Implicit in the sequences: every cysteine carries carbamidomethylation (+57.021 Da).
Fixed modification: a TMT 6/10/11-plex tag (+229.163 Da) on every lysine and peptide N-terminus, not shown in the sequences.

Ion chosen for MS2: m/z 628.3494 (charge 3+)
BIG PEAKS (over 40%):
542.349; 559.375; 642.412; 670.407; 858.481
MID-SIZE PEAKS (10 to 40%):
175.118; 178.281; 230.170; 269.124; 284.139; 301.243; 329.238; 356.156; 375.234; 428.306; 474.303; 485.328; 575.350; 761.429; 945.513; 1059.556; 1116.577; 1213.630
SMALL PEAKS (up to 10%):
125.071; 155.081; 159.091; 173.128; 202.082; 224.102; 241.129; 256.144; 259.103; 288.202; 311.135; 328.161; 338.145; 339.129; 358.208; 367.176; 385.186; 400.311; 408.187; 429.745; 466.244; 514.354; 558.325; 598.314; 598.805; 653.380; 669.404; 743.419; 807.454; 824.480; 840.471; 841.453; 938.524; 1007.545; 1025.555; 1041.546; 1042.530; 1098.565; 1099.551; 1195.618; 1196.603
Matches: {"VVGGQPGNSPWTVSLR": "99%"}
Modified residues: only the fixed ones
Chemical formula: C81[13C]4H136N23[15N]O24
Precursor error: -0.0 ppm
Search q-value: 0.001
Peak annotations:
int. PG	155.081
W immonium	159.091
y1	175.118
int. NS	202.082
tag ion	230.170
int. PW-CO	256.144
int. GNS	259.103
int. PGN	269.124
int. PW	284.139
y2	288.202
a1	301.243
b1	329.238
int. PGNS	356.156
y3-NH3	358.208
int. PWT-H2O	367.176
y3	375.234
int. PWT	385.186
a2	400.311
b2	428.306
y7++	429.745
y4	474.303
b3	485.328
a4	514.354
b4	542.349
y5-NH3	558.325
y5	575.350
y11-H2O++	598.314
y11-NH3++	598.805
a5	642.412
b5-NH3	653.380
b5	670.407
y6-H2O	743.419
y6	761.429
b7-NH3	807.454
b7	824.480
y7-H2O	840.471
y7-NH3	841.453
y7	858.481
b8	938.524
y8	945.513
b9-H2O	1007.545
b9	1025.555
y9-H2O	1041.546
y9-NH3	1042.530
y9	1059.556
y10-H2O	1098.565
y10-NH3	1099.551
y10	1116.577
y11-H2O	1195.618
y11-NH3	1196.603
y11	1213.630

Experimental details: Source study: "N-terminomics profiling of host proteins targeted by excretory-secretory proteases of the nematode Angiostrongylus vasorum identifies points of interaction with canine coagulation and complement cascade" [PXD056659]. Species listed for the study: Canis lupus familiaris and Angiostrongylus vasorum. The digesting enzyme was trypsin. Instrument and fragmentation method: Orbitrap Fusion Lumos, HCD.